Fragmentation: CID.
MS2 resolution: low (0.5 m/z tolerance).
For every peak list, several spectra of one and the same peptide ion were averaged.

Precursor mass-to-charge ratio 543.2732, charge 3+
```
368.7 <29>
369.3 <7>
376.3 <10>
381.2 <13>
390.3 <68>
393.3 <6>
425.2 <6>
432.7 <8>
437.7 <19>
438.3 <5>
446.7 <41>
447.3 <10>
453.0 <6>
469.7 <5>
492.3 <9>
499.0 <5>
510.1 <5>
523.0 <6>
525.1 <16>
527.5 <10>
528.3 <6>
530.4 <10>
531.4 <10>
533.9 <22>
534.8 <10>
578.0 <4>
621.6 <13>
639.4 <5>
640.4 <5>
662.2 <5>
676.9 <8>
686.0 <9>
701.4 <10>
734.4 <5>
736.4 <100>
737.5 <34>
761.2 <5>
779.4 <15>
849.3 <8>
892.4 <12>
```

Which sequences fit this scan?
1. C(+57.02)PESAPHLPFVAFR, probability 0.99

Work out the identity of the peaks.
393.3  y3 +AFR
492.3  y4 +V
639.4  y5 +F
736.4  y6 +P
368.7  y6^2
425.2  y7^2 +L
578.0  y10^2 +APH
621.6  y11^2 +S
686.0  y12^2 +E
734.4  y13^2 +P
779.4  b7
390.3  b7^2
892.4  b8 +L
446.7  b8^2
676.9  y12-H2O^2
381.2  b7-H2O^2
437.7  b8-H2O^2
737.5  y6 iso1

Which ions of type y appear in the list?
y3, y4, y5, y6, y7, y10, y11, y12 and y13.

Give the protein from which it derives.
Ferrochelatase, mitochondrial (hem15, O59786), residues 155 to 168.

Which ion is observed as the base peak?
Assignment for m/z 736.4: y6, i.e. the last 6 residues (PFVAFR), charge 1+.

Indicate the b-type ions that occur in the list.
b7 and b8.